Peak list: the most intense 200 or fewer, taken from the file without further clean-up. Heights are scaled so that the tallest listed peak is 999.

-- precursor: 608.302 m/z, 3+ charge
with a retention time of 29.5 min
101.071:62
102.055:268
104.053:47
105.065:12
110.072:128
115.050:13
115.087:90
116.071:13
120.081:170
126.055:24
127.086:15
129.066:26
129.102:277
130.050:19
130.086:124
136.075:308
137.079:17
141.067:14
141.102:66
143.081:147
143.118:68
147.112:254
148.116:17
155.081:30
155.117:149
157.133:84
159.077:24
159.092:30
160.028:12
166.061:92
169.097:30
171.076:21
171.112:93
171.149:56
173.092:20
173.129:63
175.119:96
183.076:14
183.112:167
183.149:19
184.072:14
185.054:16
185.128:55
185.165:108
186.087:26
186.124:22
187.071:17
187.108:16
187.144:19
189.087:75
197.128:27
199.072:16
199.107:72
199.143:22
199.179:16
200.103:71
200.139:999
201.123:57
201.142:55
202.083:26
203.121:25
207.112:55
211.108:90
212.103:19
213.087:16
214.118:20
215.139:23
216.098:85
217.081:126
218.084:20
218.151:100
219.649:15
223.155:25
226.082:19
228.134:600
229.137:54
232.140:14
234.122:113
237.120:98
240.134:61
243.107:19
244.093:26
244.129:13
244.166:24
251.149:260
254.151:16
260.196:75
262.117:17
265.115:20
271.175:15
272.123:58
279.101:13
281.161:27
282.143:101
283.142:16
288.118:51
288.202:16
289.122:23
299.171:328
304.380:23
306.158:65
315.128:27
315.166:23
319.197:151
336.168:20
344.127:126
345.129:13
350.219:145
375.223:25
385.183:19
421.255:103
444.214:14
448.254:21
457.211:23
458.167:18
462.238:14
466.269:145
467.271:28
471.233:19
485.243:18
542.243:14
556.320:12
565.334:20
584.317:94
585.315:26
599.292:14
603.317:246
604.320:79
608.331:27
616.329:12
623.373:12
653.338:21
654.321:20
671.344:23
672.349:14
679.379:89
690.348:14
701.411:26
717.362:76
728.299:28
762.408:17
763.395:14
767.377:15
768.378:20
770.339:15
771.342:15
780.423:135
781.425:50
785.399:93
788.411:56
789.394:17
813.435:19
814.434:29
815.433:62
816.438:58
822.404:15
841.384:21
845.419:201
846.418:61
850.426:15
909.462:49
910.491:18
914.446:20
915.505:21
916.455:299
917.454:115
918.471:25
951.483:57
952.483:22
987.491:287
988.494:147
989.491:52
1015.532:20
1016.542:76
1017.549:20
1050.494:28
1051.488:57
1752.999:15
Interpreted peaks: y1 = 147.112, y2 = 218.151, y3 = 319.197, y4 = 466.269, y5 = 565.334, y6 = 679.379, y7 = 780.423, y8 = 909.462, b2 = 251.149, b3 = 350.219, b4 = 421.255, b5 = 584.317, b6 = 671.344, b7 = 785.399, b8 = 914.446, y1-H2O = 129.102, y1-NH3 = 130.086, y2-H2O = 200.139, y2-NH3 = 201.123, y4-H2O = 448.254, y7-H2O = 762.408, y7-NH3 = 763.395, b6-H2O = 653.338, b7-H2O = 767.377, b7-NH3 = 768.378, a2 = 223.155, a5 = 556.320, internal-TNV = 315.166, internal-HVAY = 471.233, imm(E) = 102.055, imm(H) = 110.072, imm(F) = 120.081, imm(Y) = 136.075, imm(Y) M+1 = 137.079, y1 M+1 = 148.116, y2-H2O M+1 = 201.142, y4 M+1 = 467.271, b5 M+1 = 585.315, b6 M+1 = 672.349, y7 M+1 = 781.425
Candidate: IHVAYSNEETNVFTAK
Confidence: 0.99
PTMs: none; Molecular formula: C81H123N21O27; Calculated monoisotopic mass: 1821.8897 Da; Bond coverage: 14 of 15; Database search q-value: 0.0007; Measured neutral mass: 1821.884 Da

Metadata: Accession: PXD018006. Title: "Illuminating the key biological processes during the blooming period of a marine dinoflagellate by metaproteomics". Taxon: Prorocentrum donghaiense. Sample details: material: cells (field phytoplankton); setting: coastal sea, dinoflagellate bloom area; extract: tryptic peptides, high-pH reversed-phase fraction. Peptides were generated by digestion with trypsin. Which instrument and fragmentation? Q Exactive HF and HCD.